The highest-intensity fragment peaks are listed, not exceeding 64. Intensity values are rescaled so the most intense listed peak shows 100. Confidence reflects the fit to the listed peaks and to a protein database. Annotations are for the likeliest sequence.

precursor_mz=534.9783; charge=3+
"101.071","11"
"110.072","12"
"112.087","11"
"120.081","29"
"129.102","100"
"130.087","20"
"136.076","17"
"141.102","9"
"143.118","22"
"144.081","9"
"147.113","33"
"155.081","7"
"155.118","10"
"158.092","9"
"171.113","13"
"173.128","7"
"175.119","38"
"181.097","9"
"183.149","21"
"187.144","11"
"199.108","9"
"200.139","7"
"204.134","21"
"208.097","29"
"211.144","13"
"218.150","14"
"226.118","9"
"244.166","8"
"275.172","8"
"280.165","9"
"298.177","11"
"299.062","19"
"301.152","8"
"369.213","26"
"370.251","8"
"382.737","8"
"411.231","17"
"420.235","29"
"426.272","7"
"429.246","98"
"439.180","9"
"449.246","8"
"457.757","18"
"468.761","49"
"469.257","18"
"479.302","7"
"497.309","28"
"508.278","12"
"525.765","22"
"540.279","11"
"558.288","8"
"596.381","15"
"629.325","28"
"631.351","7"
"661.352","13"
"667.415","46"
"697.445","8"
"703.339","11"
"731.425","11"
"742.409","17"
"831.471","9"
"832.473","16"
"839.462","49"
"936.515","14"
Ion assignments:
mz,ion
147.11,y1 +K
204.13,y2 +G
275.17,y3 +A
429.25,y5 +PG
558.29,y6 +E
629.33,y7 +A
742.41,y8 +L
839.46,y9 +P
420.24,y9 2+
936.52,y10 +P
468.76,y10 2+
171.11,b2 +AV
497.31,b5 +KPT
596.38,b6 +V
667.42,b7 +A
382.74,b8 2+ +P
129.10,y1-H2O
130.09,y1-NH3
540.28,y6-H2O
411.23,y9-H2O 2+
141.10,b3-H2O 2+
479.30,b5-H2O
143.12,a2
155.08,int(PG)
181.10,int(PT-H2O)
183.15,int(PL-CO)
199.11,int(PT)
211.14,int(PL)
226.12,int(PGA)
280.17,int(PTV-H2O)
298.18,int(PTV)
369.21,int(PTVA)
426.27,int(VKPT)
508.28,int(PPLAE)
First choice: AVKPTVAPPLAEPGAGK, high
Formula: C73H123N19O21 | Calculated mass: 1601.9141 Da | Precursor mass error: -0.6 ppm | Matched intensity: 66% | Source protein: Dihydrolipoyllysine-residue succinyltransferase component of 2-oxoglutarate dehydrogenase complex, mitochondrial (DLST, P36957) | Residues: 201-217 | Protein's organism: Homo sapiens | Measured neutral mass: 1601.913 Da | Stretches of unproven order: A1-V2, K3-T5, P13-G14

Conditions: The analysed material came from Homo sapiens. Conditions of this sample: material: liver tissue; method: LC-MS/MS, Q Exactive HF. The fragmentation method was HCD.